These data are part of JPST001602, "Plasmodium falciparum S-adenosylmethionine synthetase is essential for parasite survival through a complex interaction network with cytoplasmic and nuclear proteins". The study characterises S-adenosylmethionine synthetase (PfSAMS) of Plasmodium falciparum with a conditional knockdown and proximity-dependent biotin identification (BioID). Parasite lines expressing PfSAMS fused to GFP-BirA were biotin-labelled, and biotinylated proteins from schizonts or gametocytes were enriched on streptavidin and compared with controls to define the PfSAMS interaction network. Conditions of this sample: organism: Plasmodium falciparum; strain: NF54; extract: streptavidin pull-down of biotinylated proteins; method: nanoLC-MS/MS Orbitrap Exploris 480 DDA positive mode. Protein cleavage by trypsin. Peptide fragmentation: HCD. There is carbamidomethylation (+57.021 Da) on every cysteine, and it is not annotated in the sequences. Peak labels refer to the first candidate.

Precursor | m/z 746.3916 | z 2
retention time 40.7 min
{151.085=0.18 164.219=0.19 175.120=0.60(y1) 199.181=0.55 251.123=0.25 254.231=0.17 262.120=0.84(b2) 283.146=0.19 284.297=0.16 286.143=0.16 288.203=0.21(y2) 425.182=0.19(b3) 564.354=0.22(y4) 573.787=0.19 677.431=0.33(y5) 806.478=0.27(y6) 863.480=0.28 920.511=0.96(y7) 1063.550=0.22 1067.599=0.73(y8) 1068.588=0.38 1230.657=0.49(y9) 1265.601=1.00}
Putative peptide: FNYFNELYLIR [99%]
Modifications: none | Formula: C73H102N16O18 | Precursor mass error: +8.6 ppm | Cleavages seen: 8 of 10 | Measured neutral mass: 1490.769 Da | Order not shown by the fragments: F1-N2, Y8-L9